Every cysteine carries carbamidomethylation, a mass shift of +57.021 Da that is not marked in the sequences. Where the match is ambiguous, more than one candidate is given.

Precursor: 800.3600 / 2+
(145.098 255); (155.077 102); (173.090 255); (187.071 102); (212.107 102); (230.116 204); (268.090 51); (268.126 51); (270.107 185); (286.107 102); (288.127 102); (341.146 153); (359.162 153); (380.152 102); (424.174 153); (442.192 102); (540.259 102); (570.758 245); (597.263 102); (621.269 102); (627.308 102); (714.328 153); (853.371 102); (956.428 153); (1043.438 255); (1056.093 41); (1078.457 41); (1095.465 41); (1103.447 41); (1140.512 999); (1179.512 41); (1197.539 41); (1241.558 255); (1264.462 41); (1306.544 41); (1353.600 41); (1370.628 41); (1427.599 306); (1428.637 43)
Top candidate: TAGETPSNQSSYTEK
Match probability: 99%
Modified residues: none
Calculated mass: 1598.7060 Da
Mass error: -0.4 ppm
Protein match: LIM domain-containing protein A-like isoform X1 (LOC101511316, A0A1S2Z626)
Protein positions: 630-644
Protein's organism: Cicer arietinum
Precursor neutral mass: 1598.705 Da
Order not fixed by the main ion series: T1-A2, P6-S7, N8-Q9, Y12-K15
Peak assignments:
540.259	y4
627.308	y5
714.328	y6
956.428	y8
1140.512	y10
570.758	y10 2+
1241.558	y11
1370.628	y12
173.090	b2
230.116	b3
359.162	b4
1353.600	y12-NH3
212.107	b3-H2O
341.146	b4-H2O
442.192	b5-H2O
1043.438	b11-NH3
1306.544	b13-H2O
145.098	a2
187.071	internal-GE

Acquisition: Material from Cicer arietinum was analysed. Proteolysis was carried out with trypsin. The measurements were made on TripleTOF 6600.